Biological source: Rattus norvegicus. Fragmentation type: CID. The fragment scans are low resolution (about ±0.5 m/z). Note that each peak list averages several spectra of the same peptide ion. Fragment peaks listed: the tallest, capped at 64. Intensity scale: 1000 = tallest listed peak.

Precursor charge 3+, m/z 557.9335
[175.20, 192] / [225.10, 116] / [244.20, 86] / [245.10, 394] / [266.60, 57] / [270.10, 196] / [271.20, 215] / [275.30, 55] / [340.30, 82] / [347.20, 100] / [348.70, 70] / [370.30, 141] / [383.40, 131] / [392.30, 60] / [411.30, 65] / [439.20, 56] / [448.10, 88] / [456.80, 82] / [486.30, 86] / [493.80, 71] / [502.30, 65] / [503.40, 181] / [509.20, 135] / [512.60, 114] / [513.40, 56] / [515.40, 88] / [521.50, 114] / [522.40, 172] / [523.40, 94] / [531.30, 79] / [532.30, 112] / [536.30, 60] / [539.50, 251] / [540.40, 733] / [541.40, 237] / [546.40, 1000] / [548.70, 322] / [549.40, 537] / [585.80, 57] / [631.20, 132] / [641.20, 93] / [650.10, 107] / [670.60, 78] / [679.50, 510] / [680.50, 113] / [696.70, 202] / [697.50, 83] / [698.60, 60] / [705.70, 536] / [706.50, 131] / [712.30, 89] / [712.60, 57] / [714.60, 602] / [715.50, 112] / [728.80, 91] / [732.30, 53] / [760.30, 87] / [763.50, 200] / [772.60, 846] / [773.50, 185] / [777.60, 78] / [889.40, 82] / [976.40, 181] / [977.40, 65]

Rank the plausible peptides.
KSVPHFSEEEKEPE
Assignment confidence: 99%

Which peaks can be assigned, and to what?
* 245.10 = y2+
* 502.30 = y4+
* 631.20 = y5+
* 760.30 = y6+
* 889.40 = y7+
* 976.40 = y8+
* 679.50 = y11++
* 728.80 = y12++
* 772.60 = y13++
* 515.40 = y13+++
* 549.40 = b5+
* 275.30 = b5++
* 348.70 = b6++
* 392.30 = b7++
* 456.80 = b8++
* 521.50 = b9++
* 585.80 = b10++
* 650.10 = b11++
* 714.60 = b12++
* 531.30 = b5-H2O+
* 532.30 = b5-NH3+
* 383.40 = b7-H2O++
* 977.40 = y8+ isotope